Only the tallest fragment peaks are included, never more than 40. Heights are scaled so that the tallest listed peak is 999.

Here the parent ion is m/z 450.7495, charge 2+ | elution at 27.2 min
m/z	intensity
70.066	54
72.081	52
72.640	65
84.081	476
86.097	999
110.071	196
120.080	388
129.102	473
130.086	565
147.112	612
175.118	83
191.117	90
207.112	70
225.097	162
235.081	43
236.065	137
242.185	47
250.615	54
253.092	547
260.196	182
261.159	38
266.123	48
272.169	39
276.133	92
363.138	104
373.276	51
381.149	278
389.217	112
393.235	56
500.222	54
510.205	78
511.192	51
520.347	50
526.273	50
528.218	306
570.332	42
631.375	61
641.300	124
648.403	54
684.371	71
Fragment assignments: [(84.081, "imm. K-NH3"), (86.097, "imm. L/I"), (110.071, "imm. H"), (120.080, "imm. F"), (129.102, "y1-H2O"), (130.086, "y1-NH3"), (147.112, "y1"), (225.097, "a2"), (235.081, "b2-H2O"), (242.185, "y2-H2O"), (253.092, "b2"), (260.196, "y2"), (261.159, "FL internal"), (266.123, "HQ internal"), (276.133, "QF internal"), (363.138, "b3-H2O"), (373.276, "y3"), (381.149, "b3"), (389.217, "QFL internal"), (393.235, "y6^2+"), (500.222, "a4"), (510.205, "b4-H2O"), (511.192, "b4-NH3"), (520.347, "y4"), (526.273, "HQFL internal"), (528.218, "b4"), (631.375, "y5-NH3"), (641.300, "b5"), (648.403, "y5")]
Assignment: DHQFLLK (near certain)
Modifications: none
Mass error: -2.3 ppm
Source protein: Glutamine synthetase (glnA, A0A0K2G9R8)
Location: 424-430
Organism: Nitrospira moscoviensis
Measured neutral mass: 899.484 Da
Order not shown by the fragments: none

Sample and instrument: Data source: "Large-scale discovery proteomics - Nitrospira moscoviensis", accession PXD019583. The sample comes from Nitrospira moscoviensis. Experimental condition: run type: fraction series; strain: M-1; genome: NZ_CP011801.1; material: cells; medium: NOB mineral salts medium with nitrite; setting: membrane bioreactor, steady state; extract: soluble protein fraction, high pH reversed-phase fractionated; fraction: high pH fraction 8. The peptides result from digestion with trypsin. What were the spectra measured on? Q Exactive.